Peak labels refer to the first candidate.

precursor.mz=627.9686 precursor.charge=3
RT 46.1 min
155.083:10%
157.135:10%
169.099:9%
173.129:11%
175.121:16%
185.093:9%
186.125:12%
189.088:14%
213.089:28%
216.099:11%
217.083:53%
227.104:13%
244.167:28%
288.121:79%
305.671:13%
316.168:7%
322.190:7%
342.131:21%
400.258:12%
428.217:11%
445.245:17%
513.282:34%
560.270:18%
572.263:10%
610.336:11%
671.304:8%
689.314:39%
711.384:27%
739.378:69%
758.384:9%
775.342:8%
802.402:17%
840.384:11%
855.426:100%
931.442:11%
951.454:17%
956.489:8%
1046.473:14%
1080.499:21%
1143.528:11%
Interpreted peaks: 244.167 [y2], 445.245 [y4], 560.270 [y5], 689.314 [y6], 802.402 [y7], 931.442 [y8], 1046.473 [y9], 1143.528 [y10], 572.263 [y10^2], 513.282 [b4], 610.336 [b5], 305.671 [b5^2], 739.378 [b6], 951.454 [b8], 1080.499 [b9], 428.217 [y4-NH3], 671.304 [y6-H2O], 711.384 [a6], 185.093 [internal-PD-CO], 213.089 [internal-PD], 227.104 [internal-EP], 342.131 [internal-EPD]
Assignment: IRNEPEPDEIEDSNPK, very strong
Molecular formula: C78H124N22O32; Monoisotopic mass: 1880.8752 Da; Matched intensity: 53%; Backbone bonds with an ion: 10 of 15; Source protein: Gem-associated protein 5 (A0A8R2DLY2); Species: Bombyx mori; Order not shown by the fragments: I1-E4, S13-N14, P15-K16

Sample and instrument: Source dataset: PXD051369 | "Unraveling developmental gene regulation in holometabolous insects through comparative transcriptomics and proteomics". The sample derives from Bombyx mori. Conditions of this sample: material: whole animal; time: egg, freshly laid (white); stage: egg. Digestion enzyme: trypsin. Instrument and fragmentation method: Orbitrap Exploris 480, HCD.